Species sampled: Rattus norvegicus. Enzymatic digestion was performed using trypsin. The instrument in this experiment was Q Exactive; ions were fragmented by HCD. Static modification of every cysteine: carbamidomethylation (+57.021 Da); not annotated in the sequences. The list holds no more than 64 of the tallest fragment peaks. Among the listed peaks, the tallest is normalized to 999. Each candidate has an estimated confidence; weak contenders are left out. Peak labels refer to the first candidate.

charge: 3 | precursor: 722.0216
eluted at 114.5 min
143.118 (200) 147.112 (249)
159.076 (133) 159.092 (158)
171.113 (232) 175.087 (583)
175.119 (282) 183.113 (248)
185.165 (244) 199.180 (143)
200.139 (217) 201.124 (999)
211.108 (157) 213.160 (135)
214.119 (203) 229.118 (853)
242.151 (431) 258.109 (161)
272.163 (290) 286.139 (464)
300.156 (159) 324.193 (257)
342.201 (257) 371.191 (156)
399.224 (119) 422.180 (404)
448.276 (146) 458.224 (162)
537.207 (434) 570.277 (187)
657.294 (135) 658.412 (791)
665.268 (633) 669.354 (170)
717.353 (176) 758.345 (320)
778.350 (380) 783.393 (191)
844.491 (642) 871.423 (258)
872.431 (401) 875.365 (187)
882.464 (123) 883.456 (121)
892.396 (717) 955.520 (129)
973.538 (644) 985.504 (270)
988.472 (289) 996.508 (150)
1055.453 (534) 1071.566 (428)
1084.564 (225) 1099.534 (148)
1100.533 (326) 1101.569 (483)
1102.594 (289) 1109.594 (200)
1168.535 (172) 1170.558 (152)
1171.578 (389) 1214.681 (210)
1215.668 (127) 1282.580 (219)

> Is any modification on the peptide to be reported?
Modifications to report: none.

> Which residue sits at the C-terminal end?
That is arginine (R).

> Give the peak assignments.
a2: 143.12
b2: 171.11
y1: 175.12
b3: 286.14
int. ADL: 300.16
b4: 399.22
y3: 422.18
y4: 537.21
y5: 665.27
b7: 669.35
y6: 778.35
b8: 783.39
y7-NH3: 875.37
b9: 882.46
y7: 892.40
y17-H2O 2+: 988.47
b10: 996.51
y8: 1055.45
b11: 1109.59
y9: 1168.54
y10: 1282.58

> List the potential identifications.
VADLGNVNVNLYNLQDSCR
Match probability: 99%

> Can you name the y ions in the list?
y1, y3, y4, y5, y6, y7, y8, y9 and y10.

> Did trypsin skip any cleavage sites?
No missed cleavages.